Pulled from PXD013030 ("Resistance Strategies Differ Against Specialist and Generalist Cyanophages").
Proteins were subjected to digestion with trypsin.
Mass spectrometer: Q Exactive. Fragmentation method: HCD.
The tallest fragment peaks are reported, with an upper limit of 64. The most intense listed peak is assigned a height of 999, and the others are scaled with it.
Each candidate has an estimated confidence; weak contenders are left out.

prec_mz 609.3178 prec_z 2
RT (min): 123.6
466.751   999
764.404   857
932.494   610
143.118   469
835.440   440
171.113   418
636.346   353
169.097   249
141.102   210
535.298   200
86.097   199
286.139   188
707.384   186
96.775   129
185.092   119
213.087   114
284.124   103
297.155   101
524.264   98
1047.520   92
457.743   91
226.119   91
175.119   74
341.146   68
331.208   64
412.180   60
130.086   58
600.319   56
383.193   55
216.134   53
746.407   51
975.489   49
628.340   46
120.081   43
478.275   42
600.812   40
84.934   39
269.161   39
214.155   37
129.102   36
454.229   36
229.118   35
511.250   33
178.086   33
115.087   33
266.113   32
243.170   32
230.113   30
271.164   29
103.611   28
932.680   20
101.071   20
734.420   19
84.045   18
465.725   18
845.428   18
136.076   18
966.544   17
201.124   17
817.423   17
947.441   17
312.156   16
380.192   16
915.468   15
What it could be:
- GIDPAGATGFGVR (prob. 0.50)
- GLDPAGATGFGVR (prob. 0.50)
Ions assigned (first sequence):
86.097	immonium L/I
120.081	immonium F
141.102	PA-CO internal
143.118	a2
169.097	PA internal
171.113	b2
175.119	y1
185.092	DP-CO internal
201.124	ID-CO internal
213.087	DP internal
226.119	PAG internal
229.118	ID internal
230.113	GAT internal
284.124	DPA internal
286.139	b3
297.155	PAGA internal
331.208	y3
341.146	DPAG internal
383.193	b4
454.229	b5
457.743	y10-H2O²⁺
466.751	y10²⁺
478.275	y4
511.250	b6
524.264	y11²⁺
535.298	y5
636.346	y6
707.384	y7
764.404	y8
817.423	y9-H2O
835.440	y9
915.468	y10-NH3
932.494	y10
1047.520	y11